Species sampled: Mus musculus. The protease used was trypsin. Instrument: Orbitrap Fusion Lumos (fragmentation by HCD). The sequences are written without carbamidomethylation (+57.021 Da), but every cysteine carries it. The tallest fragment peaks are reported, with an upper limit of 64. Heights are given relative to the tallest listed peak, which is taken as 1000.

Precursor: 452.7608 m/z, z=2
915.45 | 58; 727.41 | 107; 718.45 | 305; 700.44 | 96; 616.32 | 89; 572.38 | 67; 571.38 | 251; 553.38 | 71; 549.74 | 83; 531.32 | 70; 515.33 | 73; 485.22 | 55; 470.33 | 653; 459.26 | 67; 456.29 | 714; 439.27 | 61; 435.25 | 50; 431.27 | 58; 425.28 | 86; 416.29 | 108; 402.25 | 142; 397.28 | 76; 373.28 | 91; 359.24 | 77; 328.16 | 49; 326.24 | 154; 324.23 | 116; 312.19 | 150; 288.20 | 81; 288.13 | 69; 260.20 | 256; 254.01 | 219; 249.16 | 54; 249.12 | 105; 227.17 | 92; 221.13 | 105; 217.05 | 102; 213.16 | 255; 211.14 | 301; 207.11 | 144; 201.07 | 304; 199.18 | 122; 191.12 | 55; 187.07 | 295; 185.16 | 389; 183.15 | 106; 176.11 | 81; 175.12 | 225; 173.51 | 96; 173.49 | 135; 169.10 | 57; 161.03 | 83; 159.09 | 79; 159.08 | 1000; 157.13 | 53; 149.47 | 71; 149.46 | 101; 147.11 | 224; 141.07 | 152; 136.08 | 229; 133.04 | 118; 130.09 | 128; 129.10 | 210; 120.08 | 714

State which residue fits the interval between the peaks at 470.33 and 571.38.
The interval measures 101.05 and matches threonine (T), residue mass 101.05.

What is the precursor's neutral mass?
It comes to 903.507 Da, via (m/z − 1.00728) × 2.

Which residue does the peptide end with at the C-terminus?
Lysine (K).

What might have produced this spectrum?
#1 DAFTPLIK	0.99

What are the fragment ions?
120.08	immonium F
129.10	y1-H2O
130.09	y1-NH3
147.11	y1
159.08	a2
187.07	b2
260.20	y2
312.19	TPL internal
324.23	PLI internal
373.28	y3
425.28	TPLI internal
459.26	FTPL internal
470.33	y4
571.38	y5
700.44	y6-H2O
718.45	y6
Looks chimeric with: LVILANNCPALR, 3+, precursor 451.93. Ions: y1 175.12, b2 213.16, y2 288.20, b3 326.24, y3 359.24, y4 456.29, y5 616.32, y8 915.45